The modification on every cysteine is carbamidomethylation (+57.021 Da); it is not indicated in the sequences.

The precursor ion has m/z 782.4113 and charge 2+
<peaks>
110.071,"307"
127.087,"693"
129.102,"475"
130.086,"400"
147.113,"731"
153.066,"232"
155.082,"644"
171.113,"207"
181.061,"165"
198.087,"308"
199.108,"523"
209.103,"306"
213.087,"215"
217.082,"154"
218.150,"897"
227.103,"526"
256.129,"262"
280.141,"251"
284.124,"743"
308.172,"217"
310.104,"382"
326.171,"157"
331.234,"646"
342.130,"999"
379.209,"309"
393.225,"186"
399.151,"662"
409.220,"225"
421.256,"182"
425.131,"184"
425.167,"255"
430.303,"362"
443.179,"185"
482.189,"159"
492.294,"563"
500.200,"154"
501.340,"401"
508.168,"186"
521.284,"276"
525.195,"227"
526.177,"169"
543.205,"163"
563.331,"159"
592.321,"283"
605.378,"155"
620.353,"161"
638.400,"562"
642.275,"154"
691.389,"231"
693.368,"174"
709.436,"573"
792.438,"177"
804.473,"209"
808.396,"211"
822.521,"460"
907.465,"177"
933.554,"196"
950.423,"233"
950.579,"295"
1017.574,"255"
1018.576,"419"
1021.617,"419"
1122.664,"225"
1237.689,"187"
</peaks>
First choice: (+43.01)-GPEDTAQLAHAVLAK, probability 99%
Mods: carbamylation on the N-terminus; Elemental formula: C67H110N20O23; Share of listed intensity explained: 49%; Source protein: Syntaxin-binding protein 2 (STXBP2, Q15833); Position in protein: 194-208; Precursor neutral mass: 1562.808 Da
Peak labels: 147.113 [y1] | 218.150 [y2] | 331.234 [y3] | 430.303 [y4] | 501.340 [y5] | 638.400 [y6] | 709.436 [y7] | 822.521 [y8] | 950.579 [y9] | 1021.617 [y10] | 1122.664 [y11] | 1237.689 [y12] | 198.087 [b2] | 543.205 [b5] | 129.102 [y1-H2O] | 130.086 [y1-NH3] | 933.554 [y9-NH3] | 525.195 [b5-H2O] | 280.141 [internal AHA] | 308.172 [internal HAV] | 342.130 [internal PED] | 379.209 [internal AHAV] | 393.225 [internal LAHA] | 421.256 [internal HAVL] | 443.179 [internal PEDT] | 642.275 [internal PEDTAQ] | 110.071 [immonium H]

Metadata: Sample species: Homo sapiens. The sample: clinical group: histologically normal; time: adult; material: platelets; extract: basic reversed-phase peptide fractionation; method: basic reversed-phase fractionation, LTQ Orbitrap Velos; fraction: 10. The protease here was trypsin. Frag. method: HCD.